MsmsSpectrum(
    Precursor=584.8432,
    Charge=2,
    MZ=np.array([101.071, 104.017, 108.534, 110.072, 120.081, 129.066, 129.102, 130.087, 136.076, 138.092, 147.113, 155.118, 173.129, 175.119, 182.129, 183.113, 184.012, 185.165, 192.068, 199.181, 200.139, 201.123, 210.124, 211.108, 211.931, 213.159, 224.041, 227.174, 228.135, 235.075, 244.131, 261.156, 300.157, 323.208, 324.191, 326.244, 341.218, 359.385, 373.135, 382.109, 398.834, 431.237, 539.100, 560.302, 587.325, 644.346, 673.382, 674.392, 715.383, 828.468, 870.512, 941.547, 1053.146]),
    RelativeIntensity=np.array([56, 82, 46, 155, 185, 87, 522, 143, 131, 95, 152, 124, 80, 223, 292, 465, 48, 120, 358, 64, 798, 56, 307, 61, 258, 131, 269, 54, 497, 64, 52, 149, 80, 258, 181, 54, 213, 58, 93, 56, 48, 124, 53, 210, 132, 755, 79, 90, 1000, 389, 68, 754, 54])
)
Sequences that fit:
#1 QVLLAGGVAANR - 0.99
Mods: none
Chemical formula: C50H89N17O15
Precursor mass error: -0.5 ppm
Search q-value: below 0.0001
Species: Bacillus subtilis
Observed mass: 1167.672 Da
Marked peaks: 715.383 = y8, 200.139 = a2, 644.346 = y7, 941.547 = y10, 228.135 = b2, 828.468 = y9, 210.124 = b2-H2O, 323.208 = b3-H2O, 175.119 = y1, 341.218 = b3, 324.191 = b3-NH3, 587.325 = y6, 213.159 = internal VL, 431.237 = y4, 185.165 = internal VL-CO, 129.066 = internal AG, 199.181 = internal LL-CO, 211.108 = b2-NH3, 101.071 = a1, 227.174 = internal LL, 326.244 = internal VLL

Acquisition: Sample from Bacillus subtilis subsp. subtilis str. 168. Sample conditions: strain: 168. Protease for the digest: trypsin. Run on Q Exactive.